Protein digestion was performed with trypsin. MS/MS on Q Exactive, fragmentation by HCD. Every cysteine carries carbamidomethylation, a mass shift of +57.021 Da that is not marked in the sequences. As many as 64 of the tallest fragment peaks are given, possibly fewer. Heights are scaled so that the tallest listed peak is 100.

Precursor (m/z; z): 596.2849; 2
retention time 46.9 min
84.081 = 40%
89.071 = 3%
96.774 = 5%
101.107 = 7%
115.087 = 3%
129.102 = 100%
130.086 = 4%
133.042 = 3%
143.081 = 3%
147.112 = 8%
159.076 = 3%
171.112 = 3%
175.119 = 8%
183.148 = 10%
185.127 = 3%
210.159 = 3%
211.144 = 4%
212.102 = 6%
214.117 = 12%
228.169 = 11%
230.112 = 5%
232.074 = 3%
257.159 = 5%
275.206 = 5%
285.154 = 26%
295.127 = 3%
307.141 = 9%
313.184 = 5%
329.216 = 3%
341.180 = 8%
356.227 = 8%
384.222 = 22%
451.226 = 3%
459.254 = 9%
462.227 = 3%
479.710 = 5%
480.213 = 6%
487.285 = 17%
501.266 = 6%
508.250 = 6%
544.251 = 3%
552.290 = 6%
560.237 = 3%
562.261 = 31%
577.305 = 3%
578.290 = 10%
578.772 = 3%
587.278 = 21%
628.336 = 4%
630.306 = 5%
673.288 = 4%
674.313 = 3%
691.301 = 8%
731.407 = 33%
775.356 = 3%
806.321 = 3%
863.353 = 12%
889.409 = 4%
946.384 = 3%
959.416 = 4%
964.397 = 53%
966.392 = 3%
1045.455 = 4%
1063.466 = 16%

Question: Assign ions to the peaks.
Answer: 147.112 -> y1; 307.141 -> y2; 562.261 -> y5; 691.301 -> y6; 863.353 -> y8; 964.397 -> y9; 1063.466 -> y10; 228.169 -> b2; 329.216 -> b3; 501.266 -> b5; 630.306 -> b6; 1045.455 -> b10; 129.102 -> y1-H2O; 130.086 -> y1-NH3; 544.251 -> y5-H2O; 673.288 -> y6-H2O; 946.384 -> y9-H2O; 210.159 -> b2-H2O; 211.144 -> b2-NH3; 101.107 -> a1; 587.278 -> parent-H2O(2+); 84.081 -> immonium K-NH3; 133.042 -> immonium C(cam)

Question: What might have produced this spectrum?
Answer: KVTGDEPGTCK
Estimated probability: 0.99
Also possible: -